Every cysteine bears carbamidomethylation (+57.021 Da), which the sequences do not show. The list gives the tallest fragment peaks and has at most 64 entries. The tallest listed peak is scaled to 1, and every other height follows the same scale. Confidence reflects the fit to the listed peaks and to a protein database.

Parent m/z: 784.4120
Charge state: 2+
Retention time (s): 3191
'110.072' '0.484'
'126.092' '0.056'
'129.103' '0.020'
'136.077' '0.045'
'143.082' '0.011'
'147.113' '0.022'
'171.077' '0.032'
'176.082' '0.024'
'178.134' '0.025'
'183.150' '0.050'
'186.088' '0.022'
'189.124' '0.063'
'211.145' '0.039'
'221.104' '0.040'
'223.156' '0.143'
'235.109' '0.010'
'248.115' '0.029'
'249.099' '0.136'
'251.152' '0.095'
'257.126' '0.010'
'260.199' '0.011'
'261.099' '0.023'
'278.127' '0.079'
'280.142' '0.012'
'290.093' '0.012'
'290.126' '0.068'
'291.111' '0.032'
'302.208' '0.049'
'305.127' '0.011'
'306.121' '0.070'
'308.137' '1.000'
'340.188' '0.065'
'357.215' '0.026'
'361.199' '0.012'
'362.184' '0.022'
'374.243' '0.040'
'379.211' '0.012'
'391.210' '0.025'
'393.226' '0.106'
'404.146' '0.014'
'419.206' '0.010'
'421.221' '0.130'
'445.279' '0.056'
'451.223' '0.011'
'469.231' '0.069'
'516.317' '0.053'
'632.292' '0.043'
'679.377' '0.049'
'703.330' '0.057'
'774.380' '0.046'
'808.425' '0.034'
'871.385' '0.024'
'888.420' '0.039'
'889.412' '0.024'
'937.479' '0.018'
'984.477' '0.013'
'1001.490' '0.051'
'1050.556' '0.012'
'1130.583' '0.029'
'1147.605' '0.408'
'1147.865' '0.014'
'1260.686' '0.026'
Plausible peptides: {"[+42.0106]-QHIPLEEYAANLK": "99%"}
Modifications: acetylation on the N-terminus | Chemical formula: C71H110N18O22 | Theoretical neutral mass: 1566.8042 Da | Matched intensity: 78% | Species: Homo sapiens
Fragment assignments: 110.07 [Imm-H], 129.10 [y1-H2O], 136.08 [Imm-Y], 143.08 [a1], 147.11 [y1], 171.08 [b1], 183.15 [internal IP-CO], 186.09 [internal AN], 211.15 [internal IP], 223.16 [internal HI-CO], 235.11 [internal YA], 251.15 [internal HI], 257.13 [internal AAN], 260.20 [y2], 280.14 [a2], 290.13 [b2-H2O], 291.11 [b2-NH3], 308.14 [b2], 340.19 [internal PLE], 357.22 [y3-NH3], 374.24 [y3], 393.23 [a3], 421.22 [b3], 445.28 [y4], 469.23 [y8++], 516.32 [y5], 632.29 [internal PLEEY], 679.38 [y6], 703.33 [internal PLEEYA], 808.43 [y7], 937.48 [y8], 1050.56 [y9], 1130.58 [y10-NH3], 1147.61 [y10], 1260.69 [y11]

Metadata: Biological source: Homo sapiens. Cleavage enzyme: trypsin. How were the ions fragmented? By HCD.